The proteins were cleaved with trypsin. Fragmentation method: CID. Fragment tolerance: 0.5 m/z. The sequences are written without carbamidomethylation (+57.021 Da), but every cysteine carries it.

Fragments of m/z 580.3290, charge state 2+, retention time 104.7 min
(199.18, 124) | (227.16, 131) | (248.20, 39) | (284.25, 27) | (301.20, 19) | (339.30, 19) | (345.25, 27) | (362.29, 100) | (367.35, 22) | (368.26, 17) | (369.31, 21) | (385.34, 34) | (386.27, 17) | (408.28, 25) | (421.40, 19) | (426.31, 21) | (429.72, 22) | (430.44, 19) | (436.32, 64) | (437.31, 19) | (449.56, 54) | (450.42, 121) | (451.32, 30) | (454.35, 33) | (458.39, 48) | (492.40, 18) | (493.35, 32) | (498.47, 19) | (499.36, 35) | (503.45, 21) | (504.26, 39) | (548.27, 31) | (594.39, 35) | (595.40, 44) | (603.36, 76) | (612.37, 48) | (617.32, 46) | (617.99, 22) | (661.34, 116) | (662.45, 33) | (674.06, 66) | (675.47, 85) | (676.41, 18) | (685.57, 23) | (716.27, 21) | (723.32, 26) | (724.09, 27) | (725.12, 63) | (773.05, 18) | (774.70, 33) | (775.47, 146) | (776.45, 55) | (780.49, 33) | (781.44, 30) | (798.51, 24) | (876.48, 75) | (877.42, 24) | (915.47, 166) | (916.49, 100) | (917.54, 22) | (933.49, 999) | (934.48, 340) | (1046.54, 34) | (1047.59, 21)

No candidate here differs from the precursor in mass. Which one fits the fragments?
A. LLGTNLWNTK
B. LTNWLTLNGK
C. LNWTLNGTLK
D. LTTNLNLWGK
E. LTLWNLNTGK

LLGTNLWNTK, option A. In terms of matched b and y ions, the counts are 14 for A, 1 for B, 1 for C, 4 for D and 1 for E.

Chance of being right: 99%
Fragment assignments: 248.20: y2 | 362.29: y3 | 548.27: y4 | 661.34: y5 | 775.47: y6 | 876.48: y7 | 933.49: y8 | 1046.54: y9 | 227.16: b2 | 284.25: b3 | 385.34: b4 | 499.36: b5 | 612.37: b6 | 798.51: b7 | 345.25: y3-NH3 | 915.47: y8-H2O | 367.35: b4-H2O | 594.39: b6-H2O | 595.40: b6-NH3 | 780.49: b7-H2O | 199.18: a2 | 662.45: y5 iso1 | 776.45: y6 iso1 | 877.42: y7 iso1 | 934.48: y8 iso1 | 1047.59: y9 iso1